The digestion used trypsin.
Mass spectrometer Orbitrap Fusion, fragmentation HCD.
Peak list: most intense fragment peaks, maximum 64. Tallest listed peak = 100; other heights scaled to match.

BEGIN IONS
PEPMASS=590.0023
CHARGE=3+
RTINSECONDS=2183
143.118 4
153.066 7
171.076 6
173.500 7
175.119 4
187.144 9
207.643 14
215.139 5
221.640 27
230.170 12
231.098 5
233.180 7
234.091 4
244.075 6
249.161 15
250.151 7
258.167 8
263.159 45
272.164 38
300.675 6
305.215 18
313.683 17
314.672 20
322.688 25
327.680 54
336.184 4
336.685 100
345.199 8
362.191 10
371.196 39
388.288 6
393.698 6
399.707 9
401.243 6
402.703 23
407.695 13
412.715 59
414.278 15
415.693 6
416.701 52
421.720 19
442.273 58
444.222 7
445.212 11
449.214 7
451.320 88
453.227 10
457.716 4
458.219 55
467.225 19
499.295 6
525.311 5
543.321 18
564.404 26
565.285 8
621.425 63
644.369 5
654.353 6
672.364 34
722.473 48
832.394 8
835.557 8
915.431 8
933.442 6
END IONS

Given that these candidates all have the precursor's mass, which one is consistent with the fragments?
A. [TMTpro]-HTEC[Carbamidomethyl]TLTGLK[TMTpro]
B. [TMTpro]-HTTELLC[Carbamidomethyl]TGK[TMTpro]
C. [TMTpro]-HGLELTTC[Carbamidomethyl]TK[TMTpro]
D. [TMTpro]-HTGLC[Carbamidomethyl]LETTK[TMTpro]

It is A, [TMTpro]-HTEC[Carbamidomethyl]TLTGLK[TMTpro]. Matched b and y fragment ions: 15 for A, 7 for B, 5 for C and 6 for D.

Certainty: 99%
Labelled peaks:
internal TL-CO: 187.144
internal TL: 215.139
b1^2: 221.640
internal TE: 231.098
b2-H2O^2: 263.159
b2^2: 272.164
intact tag: 305.215
b3-H2O^2: 327.680
b3^2: 336.685
b4-H2O^2: 407.695
a1: 414.278
b4^2: 416.701
b1: 442.273
y1: 451.320
b5-H2O^2: 458.219
b5^2: 467.225
b2-H2O: 525.311
b2: 543.321
y2: 564.404
b7-H2O^2: 565.285
y3: 621.425
a3: 644.369
b3-H2O: 654.353
b3: 672.364
y4: 722.473
b4: 832.394
y5: 835.557
b5-H2O: 915.431
b5: 933.442